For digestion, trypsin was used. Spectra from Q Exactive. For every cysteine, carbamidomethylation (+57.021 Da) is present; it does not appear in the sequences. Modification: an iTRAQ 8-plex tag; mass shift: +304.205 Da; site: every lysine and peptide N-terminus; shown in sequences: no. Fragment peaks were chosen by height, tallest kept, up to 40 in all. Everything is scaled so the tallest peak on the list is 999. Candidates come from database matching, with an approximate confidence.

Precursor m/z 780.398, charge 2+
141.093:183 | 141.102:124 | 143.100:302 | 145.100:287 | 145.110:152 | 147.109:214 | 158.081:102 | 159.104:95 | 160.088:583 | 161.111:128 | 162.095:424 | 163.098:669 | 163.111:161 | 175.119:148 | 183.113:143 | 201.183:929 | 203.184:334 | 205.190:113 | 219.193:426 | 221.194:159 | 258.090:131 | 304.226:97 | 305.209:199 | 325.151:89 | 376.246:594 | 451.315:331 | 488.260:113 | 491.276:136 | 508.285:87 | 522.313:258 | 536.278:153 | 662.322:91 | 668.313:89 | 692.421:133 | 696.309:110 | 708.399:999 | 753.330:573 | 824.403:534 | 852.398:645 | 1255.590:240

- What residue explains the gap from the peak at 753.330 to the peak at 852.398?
  The gap comes to 99.068. The residue that fits is valine (V), residue mass 99.068.

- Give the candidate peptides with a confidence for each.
  ACCGVPCK, firm

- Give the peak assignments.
  intact tag (305.209), b1 (376.246), y1 (451.315), a2 (508.285), b2 (536.278), a3 (668.313), b3 (696.309), y3 (708.399), b4 (753.330), a5 (824.403), b5 (852.398)

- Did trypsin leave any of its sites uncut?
  No, none.

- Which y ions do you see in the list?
  y1 and y3.

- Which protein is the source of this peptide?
  Collagen alpha-3(VI) chain (COL6A3, P12111), residues 2028 to 2035.